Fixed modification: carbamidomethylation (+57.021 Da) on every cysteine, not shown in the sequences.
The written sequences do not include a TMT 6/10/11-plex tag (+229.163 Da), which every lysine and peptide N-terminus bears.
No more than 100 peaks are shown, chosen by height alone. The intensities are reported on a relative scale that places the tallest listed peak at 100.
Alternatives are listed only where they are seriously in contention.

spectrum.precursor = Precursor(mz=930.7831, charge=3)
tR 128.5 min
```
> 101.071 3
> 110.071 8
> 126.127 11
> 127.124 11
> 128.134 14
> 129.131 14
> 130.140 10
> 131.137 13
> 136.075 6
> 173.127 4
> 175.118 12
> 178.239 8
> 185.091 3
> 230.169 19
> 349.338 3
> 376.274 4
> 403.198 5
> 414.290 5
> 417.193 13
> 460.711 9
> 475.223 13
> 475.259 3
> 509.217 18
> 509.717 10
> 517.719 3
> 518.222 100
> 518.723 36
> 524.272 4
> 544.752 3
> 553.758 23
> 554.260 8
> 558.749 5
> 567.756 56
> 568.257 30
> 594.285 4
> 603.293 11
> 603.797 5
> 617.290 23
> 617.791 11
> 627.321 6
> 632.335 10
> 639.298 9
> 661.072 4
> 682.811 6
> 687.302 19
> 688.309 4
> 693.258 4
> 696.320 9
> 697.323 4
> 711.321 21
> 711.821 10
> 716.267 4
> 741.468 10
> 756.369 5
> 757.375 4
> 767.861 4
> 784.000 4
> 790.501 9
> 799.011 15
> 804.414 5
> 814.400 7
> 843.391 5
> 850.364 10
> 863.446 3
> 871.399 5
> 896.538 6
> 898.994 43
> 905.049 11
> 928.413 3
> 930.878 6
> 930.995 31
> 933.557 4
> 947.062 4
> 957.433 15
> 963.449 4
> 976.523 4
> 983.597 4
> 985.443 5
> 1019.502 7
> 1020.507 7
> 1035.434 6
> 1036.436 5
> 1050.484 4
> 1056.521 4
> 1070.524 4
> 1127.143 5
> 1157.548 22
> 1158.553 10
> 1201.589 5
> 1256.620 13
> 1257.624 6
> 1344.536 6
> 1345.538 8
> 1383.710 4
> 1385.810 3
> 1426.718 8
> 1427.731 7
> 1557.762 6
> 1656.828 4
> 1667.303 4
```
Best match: YMN(deam)GHSDVVMGLVSLNSESLHDR
Confidence: confident
Next best: nothing close
Matched intensity: 60%
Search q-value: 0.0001
From protein: Cystathionine gamma-lyase (CTH, A0ABI7Y2U1)
Species: Felis catus
Residues the ladder does not order: Y1-M2, S17-E18, S19-D22
Peak labels: 175.12 = y1, 627.32 = y5, 843.39 = y7, 957.43 = y8, 1070.52 = y9, 1157.55 = y10, 1256.62 = y11, 1426.72 = y13, 1557.76 = y14, 1656.83 = y15, 524.27 = b2, 639.30 = b3, 696.32 = b4, 417.19 = b5(2+), 460.71 = b6(2+), 1035.43 = b7, 518.22 = b7(2+), 567.76 = b8(2+), 617.29 = b9(2+), 682.81 = b10(2+), 711.32 = b11(2+), 767.86 = b12(2+), 509.22 = b7-H2O(2+), 558.75 = b8-H2O(2+), 110.07 = immonium H, 136.08 = immonium Y, 230.17 = tag ion, 126.13 = tag reporter, 127.12 = tag reporter, 128.13 = tag reporter, 129.13 = tag reporter, 130.14 = tag reporter, 131.14 = tag reporter, 509.72 = b7-H2O(2+) M+1, 518.72 = b7(2+) M+1, 568.26 = b8(2+) M+1, 617.79 = b9(2+) M+1, 697.32 = b4 M+1, 711.82 = b11(2+) M+1, 1036.44 = b7 M+1, 1158.55 = y10 M+1, 1257.62 = y11 M+1, 1427.73 = y13 M+1

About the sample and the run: The sample material stems from Felis catus. Experimental condition: material: kidney cortex. Cleaved with trypsin. The peptides were measured on Orbitrap Fusion Lumos.